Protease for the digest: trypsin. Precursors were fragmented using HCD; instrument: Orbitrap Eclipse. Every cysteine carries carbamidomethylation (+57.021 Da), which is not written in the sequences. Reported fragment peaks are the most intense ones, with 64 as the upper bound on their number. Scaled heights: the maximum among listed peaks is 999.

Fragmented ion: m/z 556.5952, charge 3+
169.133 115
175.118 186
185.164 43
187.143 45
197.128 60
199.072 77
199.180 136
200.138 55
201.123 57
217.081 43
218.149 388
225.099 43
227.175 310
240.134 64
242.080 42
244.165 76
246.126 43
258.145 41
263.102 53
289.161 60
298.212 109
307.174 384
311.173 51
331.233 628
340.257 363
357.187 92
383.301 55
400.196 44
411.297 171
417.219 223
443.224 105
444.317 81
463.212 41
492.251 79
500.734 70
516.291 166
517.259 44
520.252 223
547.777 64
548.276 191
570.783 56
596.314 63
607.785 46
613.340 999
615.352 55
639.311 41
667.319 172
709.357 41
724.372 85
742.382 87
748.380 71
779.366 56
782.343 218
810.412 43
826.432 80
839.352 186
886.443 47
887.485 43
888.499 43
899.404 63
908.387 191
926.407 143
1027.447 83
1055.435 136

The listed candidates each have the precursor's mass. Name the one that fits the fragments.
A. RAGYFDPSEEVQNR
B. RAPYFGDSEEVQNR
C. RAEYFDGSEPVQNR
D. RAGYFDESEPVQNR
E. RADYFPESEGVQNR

Selected: C, RAEYFDGSEPVQNR. For the b and y ions, the match counts are 4 for A, 4 for B, 15 for C, 10 for D and 4 for E.

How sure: confident, 99%
Fragment matches: [(613.340, "y5"), (307.174, "y5++"), (520.252, "b4"), (417.219, "y3"), (782.343, "b6"), (908.387, "b8-H2O"), (839.352, "b7"), (175.118, "y1"), (667.319, "b5"), (516.291, "y4"), (926.407, "b8"), (1055.435, "b9"), (169.133, "PV-CO internal"), (357.187, "b3"), (742.382, "y6"), (724.372, "y6-H2O"), (1027.447, "a9"), (199.072, "SE-H2O internal"), (596.314, "y5-NH3"), (289.161, "y2"), (197.128, "PV internal"), (263.102, "FD internal"), (886.443, "y8"), (400.196, "y3-NH3"), (217.081, "SE internal")]